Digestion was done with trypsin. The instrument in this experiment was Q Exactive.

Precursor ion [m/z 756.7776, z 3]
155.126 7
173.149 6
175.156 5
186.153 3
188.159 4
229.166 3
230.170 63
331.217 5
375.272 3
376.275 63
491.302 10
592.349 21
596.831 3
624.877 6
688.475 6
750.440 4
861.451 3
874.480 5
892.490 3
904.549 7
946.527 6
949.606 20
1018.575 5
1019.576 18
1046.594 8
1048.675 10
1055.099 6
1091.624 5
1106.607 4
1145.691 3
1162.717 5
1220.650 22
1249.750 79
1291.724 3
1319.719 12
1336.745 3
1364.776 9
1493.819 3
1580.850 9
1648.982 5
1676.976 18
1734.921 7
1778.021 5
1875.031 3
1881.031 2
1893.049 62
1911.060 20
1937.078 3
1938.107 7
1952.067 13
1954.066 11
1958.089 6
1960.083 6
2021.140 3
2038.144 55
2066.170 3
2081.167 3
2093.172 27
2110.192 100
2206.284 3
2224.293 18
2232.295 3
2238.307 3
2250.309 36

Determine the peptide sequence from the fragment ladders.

The precursor ion (m/z 756.7776, charge 3+) has a neutral mass of 2267.311 Da.

y-ion ladder, read starting at the C-terminus, from H2O plus a proton (19.018):
y1 376.275: +357.257 = K(+229.16)
y2 491.302: +115.027 = D
y3 592.349: +101.047 = T
y4 949.606: +357.257 = K(+229.16)
y5 1048.675: +99.069 = V
y6 1162.717: +114.042 = N
y7 1249.750: +87.033 = S
y8 1364.776: +115.026 = D
y9 1493.819: +129.043 = E
y10 1580.850: +87.031 = S
y11 1938.107: +357.257 = K(+229.16)
What remains between the final y ion and the whole peptide (MH+)? 330.21 = T with the terminal +229.16

b-ion ladder, read starting at the N-terminus, from a single proton (1.007):
b1 331.217: +330.210 = T with the terminal +229.16
b2 688.475: +357.258 = K(+229.16)
b4 904.549: +216.074 = a gap (could be D + T, or E + S, in either order)
b5 1019.576: +115.027 = D
b6 1106.607: +87.031 = S
b7 1220.650: +114.043 = N
b8 1319.719: +99.069 = V
b9 1676.976: +357.257 = K(+229.16)
b10 1778.021: +101.045 = T
b11 1893.049: +115.028 = D
Step from the final b ion to the whole peptide (MH+ - H2O): 357.26 = K(+229.16)

So the match is [+229.1629]-TK[+229.1629]SEDSNVK[+229.1629]TDK[+229.1629], and its mass works out to 2267.314 Da.

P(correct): 0.99
Fragment matches:
376.28	y1
491.30	y2
592.35	y3
949.61	y4
1048.68	y5
1162.72	y6
1249.75	y7
1364.78	y8
1493.82	y9
1580.85	y10
1938.11	y11
331.22	b1
688.48	b2
904.55	b4
1019.58	b5
1106.61	b6
1220.65	b7
1319.72	b8
1676.98	b9
1778.02	b10
1893.05	b11
1145.69	y6-NH3
1875.03	b11-H2O
1291.72	a8
1648.98	a9
230.17	intact tag